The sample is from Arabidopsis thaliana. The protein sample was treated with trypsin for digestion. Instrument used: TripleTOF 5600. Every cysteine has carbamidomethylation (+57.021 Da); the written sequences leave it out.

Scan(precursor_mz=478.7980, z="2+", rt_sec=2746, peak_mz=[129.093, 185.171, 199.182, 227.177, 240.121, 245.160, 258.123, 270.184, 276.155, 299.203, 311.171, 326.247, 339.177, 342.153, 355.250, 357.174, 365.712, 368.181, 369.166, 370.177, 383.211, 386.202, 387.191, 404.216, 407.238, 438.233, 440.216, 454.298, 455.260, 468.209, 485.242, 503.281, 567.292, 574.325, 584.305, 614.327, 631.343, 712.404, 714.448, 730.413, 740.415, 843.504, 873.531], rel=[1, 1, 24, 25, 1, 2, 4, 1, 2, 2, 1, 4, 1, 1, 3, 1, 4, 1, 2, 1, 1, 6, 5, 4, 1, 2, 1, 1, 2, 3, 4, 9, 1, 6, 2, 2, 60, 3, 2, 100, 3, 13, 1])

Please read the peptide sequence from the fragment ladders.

The precursor sits at m/z 478.7980 with charge 2+, so the neutral mass is 955.581 Da.

With water plus a proton (19.018) as the starting point, the y ladder from the C-terminus reads:
y2 276.155: +257.137 = a gap that fits E + K, or R + T (order open)
y3 404.216: +128.061 = Q
y4 503.281: +99.065 = V
y5 574.325: +71.044 = A
y6 631.343: +57.018 = G
y7 730.413: +99.070 = V
y8 843.504: +113.091 = L/I
The last y ion falls 113.08 short of MH+, which corresponds to L/I

Series: b; read from: N-terminus; start: a proton (1.007):
b2 227.177: +226.170 = perhaps L/I + L/I
b3 326.247: +99.070 = V
b(n) 454.298: +128.051 = a gap that fits Q, or A + G (order open)

Result: LLVGAVQ(257.137 Da), incomplete where a mass is shown. Mass does not tell L from I, so L stands for either.

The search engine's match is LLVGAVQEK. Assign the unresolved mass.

257.137 Da is EK, whose residues add up to 257.138.
Calculated mass 955.570 Da; observed 955.581 Da.

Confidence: secure
Ions assigned: 276.155 y2, 404.216 y3, 503.281 y4, 574.325 y5, 631.343 y6, 730.413 y7, 365.712 y7++, 843.504 y8, 227.177 b2, 326.247 b3, 454.298 b5, 386.202 y3-H2O, 387.191 y3-NH3, 614.327 y6-NH3, 712.404 y7-H2O, 199.182 a2, 270.184 internal LVG